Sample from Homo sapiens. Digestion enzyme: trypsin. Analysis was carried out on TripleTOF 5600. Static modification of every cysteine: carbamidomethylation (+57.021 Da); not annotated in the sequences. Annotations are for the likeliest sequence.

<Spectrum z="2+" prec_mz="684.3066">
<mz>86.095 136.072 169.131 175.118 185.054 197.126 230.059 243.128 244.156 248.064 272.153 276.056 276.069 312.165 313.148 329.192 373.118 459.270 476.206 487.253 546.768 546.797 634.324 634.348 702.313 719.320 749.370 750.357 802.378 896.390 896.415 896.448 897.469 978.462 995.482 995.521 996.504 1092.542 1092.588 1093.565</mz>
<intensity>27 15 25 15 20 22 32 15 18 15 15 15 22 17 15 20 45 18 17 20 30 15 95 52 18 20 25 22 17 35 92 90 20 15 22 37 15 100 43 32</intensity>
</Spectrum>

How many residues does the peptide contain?
Peptide length = 12 residues.

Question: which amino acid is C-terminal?
R (arginine).

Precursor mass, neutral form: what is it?
Result 1366.599 Da; calc: (m/z − 1.00728) × 2.

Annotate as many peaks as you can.
y1 175.118
y3 329.192
y5 487.253
y6 634.324
y7 749.370
y8 896.415
y9 995.482
y10 1092.542
y10²⁺ 546.768
b2 276.069
b3 373.118
y3-NH3 312.165
y9-NH3 978.462
a2 248.064
int. PV-CO 169.131
int. PV 197.126
int. GTGP 313.148

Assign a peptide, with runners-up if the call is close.
* CDPVFDFGTGPR: almost certain, 99%